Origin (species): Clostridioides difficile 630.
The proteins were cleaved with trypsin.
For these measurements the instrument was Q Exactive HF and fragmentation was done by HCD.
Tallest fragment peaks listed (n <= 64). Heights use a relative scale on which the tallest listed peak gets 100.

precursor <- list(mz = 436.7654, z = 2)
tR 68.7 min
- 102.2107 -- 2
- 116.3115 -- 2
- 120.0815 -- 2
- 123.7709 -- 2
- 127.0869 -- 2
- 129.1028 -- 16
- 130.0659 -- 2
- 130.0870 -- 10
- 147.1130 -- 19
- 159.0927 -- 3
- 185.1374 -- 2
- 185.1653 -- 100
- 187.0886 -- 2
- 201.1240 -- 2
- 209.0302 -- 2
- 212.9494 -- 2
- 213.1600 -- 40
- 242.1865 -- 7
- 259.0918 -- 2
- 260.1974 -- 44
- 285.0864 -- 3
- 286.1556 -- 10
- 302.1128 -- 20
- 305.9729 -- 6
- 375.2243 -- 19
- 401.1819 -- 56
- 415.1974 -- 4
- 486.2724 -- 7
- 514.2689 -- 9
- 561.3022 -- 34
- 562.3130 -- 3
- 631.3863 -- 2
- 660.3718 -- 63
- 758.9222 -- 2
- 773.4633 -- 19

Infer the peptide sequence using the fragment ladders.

With a charge of 2+, the precursor at m/z 436.7654 amounts to 871.516 Da as a neutral molecule.

Here is the y series, read from the C-terminus and starting from water plus a proton (19.018):
y1 147.1130: +128.0952 = K
y2 260.1974: +113.0844 = L/I
y3 375.2243: +115.0269 = D
y4 561.3022: +186.0779 = W
y5 660.3718: +99.0696 = V
y6 773.4633: +113.0915 = L/I
From the final y ion to the whole peptide (MH+): 99.06 = V

VLVWDIK is the matched peptide, and its calculated mass is 871.517 Da. The steps do not tell L from I, so the letters chosen there are not shown by the ladders.

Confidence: firm
Identified fragments: y1 +K at 147.1130, y2 +I at 260.1974, y3 +D at 375.2243, y4 +W at 561.3022, y5 +V at 660.3718, y6 +L at 773.4633, b2 +VL at 213.1600, y1-H2O at 129.1028, y1-NH3 at 130.0870, y2-H2O at 242.1865, a2 at 185.1653, internal-VW at 286.1556, internal-WD at 302.1128, internal-VWD at 401.1819, internal-WDI at 415.1974, internal-LVWD at 514.2689, immonium W at 159.0927